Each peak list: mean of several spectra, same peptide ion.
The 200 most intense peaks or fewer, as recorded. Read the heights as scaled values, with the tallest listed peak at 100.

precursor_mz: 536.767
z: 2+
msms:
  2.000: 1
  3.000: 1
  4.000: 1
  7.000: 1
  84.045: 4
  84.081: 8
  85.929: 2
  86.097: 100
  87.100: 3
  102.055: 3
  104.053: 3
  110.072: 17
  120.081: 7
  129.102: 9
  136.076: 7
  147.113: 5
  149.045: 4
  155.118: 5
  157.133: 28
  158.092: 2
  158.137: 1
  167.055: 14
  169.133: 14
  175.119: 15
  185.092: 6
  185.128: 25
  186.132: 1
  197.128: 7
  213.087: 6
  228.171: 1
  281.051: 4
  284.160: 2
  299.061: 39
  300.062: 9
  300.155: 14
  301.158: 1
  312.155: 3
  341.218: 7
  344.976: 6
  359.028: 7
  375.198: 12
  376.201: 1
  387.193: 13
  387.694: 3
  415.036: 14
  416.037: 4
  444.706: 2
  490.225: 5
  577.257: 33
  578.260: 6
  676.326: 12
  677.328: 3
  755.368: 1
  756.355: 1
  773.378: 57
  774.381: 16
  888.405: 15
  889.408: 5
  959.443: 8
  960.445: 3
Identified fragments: 175.12 = y1, 375.20 = y3, 490.23 = y4, 577.26 = y5, 676.33 = y6, 773.38 = y7, 387.19 = y7^2, 888.41 = y8, 444.71 = y8^2, 959.44 = y9, 185.13 = b2, 300.16 = b3, 158.09 = y1-NH3, 755.37 = y7-H2O, 756.36 = y7-NH3, 157.13 = a2, 169.13 = int. PV-CO, 185.09 = int. DP-CO, 197.13 = int. PV, 213.09 = int. DP, 284.16 = int. PVS, 312.16 = int. DPV, 84.05 = imm. E-H2O, 86.10 = imm. L/I, 102.06 = imm. E, 87.10 = imm. L/I isotope, 158.14 = a2 isotope, 186.13 = b2 isotope, 301.16 = b3 isotope, 376.20 = y3 isotope, 387.69 = y7^2 isotope, 578.26 = y5 isotope, 677.33 = y6 isotope, 774.38 = y7 isotope, 889.41 = y8 isotope, 960.45 = y9 isotope
Peptide: IADPVSDAER (confidence 99%)
PTMs: none
Molecular formula: C44H73N13O18
Theoretical neutral mass: 1071.5197 Da
Stretches of unproven order: A8-E9

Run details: The specimen is from Escherichia coli. Fragmentation = HCD.